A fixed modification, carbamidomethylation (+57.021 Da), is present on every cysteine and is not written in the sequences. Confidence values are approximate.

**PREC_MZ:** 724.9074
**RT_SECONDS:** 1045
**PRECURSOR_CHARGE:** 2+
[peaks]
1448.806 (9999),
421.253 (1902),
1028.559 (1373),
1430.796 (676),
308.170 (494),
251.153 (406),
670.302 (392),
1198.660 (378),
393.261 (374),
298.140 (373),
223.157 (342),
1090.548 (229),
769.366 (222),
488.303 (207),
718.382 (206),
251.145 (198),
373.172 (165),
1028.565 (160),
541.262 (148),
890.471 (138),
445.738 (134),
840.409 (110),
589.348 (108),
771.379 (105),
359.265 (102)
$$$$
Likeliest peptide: HLGIPAETAAEVLK
P(correct): 99%
Modifications: none | Molecular formula: C65H109N17O20 | Monoisotopic mass: 1447.8035 Da | Precursor error: -2.2 ppm | Matched intensity: 84% | Cleavages seen: 8 of 13 | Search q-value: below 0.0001 | Protein match: UDP-N-acetylmuramoylalanine--D-glutamate ligase (murD, B2UPV8) | Species: Akkermansia muciniphila | Precursor neutral mass: 1447.800 Da
Interpreted peaks:
1448.806: precursor
421.253: b4
308.170: b3
251.153: b2
1198.660: y12
393.261: a4
298.140: internal-PAE
223.157: a2
1090.548: b11
488.303: y4
718.382: b7
373.172: internal-AETA
1028.565: y10
541.262: internal-PAETAA
890.471: b9
445.738: b9 2+
589.348: b6
359.265: y3

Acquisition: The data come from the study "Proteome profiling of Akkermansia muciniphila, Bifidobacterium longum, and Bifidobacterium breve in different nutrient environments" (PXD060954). Sample origin: Akkermansia muciniphila ATCC BAA-835. The sample: strain: ATCC BAA-835; treatment: monoculture; medium: BHI base medium; material: cell pellet; time: 24 h. Proteins were digested with trypsin. Note that the instrument was timsTOF Pro.